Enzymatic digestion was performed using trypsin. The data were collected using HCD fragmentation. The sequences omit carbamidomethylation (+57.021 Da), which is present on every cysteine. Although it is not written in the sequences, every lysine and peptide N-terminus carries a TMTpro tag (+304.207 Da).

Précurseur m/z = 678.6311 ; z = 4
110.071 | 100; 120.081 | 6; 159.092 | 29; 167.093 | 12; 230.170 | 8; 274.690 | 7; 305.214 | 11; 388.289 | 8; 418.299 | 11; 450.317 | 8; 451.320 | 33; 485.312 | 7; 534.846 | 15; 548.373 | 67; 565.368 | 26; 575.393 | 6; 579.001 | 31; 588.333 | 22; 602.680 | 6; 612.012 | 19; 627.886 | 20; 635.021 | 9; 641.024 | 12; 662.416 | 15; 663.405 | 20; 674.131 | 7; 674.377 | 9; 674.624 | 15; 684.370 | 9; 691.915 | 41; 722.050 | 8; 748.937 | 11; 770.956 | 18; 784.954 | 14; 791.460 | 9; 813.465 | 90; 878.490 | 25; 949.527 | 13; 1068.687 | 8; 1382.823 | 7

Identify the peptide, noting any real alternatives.
RIPVQAVWAGWGHASENPK
Reliability: 0.99

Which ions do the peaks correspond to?
imm. H	110.071
b(12)++	813.465
y(2)	548.373
b(10)++	691.915
y(1)	451.320
imm. W	159.092
y(5)	878.490
b(13)+++	588.333
b(9)++	663.405
b(8)++	627.886
b(14)+++	612.012
b(7)++	534.846
p-NH3++++ 13C	674.624
y(3)	662.416
b(11)++	784.954
y(6)	949.527
b(15)+++	641.024
intact tag	305.214
p-NH3++++	674.377
y(4)	791.460
b(17)+++	722.050
b(7)	1068.687
b(10)	1382.823
b(6)++	485.312
p-H2O++++	674.131
y(2)++	274.690

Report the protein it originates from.
Acetyl-CoA carboxylase 1 (Acaca, Q5SWU9), residues 198 to 216; it is shared, with other genes numbering 1.

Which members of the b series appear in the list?
b6, b7, b8, b9, b10, b11, b12, b13, b14, b15 and b17.